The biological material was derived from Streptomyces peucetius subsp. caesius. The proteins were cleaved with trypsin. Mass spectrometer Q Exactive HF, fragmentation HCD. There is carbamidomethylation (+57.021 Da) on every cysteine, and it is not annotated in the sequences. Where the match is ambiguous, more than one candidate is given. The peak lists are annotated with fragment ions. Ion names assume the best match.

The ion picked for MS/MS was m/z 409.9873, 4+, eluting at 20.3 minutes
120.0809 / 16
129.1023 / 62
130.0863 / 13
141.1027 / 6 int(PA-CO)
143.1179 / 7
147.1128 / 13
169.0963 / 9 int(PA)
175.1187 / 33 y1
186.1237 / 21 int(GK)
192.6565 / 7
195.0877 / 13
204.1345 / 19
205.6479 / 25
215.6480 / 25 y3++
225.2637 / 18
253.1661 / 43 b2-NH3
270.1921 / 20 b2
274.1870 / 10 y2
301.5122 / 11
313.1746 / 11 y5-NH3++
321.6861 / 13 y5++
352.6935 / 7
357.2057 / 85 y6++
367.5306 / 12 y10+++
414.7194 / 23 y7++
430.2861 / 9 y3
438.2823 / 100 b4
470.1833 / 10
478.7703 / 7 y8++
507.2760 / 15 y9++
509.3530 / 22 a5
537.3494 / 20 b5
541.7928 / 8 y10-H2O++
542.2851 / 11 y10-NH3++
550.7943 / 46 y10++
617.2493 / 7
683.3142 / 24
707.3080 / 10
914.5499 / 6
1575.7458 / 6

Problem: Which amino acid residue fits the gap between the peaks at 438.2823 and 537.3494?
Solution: A residue mass of 99.0684, that of valine (V), matches the observed gap of 99.0671.

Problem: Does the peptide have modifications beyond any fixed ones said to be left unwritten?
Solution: No, none to report.

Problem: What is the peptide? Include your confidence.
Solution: LRPAVSGKDAPDRVR (prob. 99%)

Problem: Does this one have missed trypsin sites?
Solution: 2 skipped, after K8 and R13.

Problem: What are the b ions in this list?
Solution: b2, b4 and b5.

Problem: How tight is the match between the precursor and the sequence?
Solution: The theoretical value, m/z 409.9865, yields a relative error of +2.0 ppm.

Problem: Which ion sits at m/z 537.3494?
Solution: Identity of m/z 537.3494: b5 - the first 5 residues (LRPAV), charge 1+.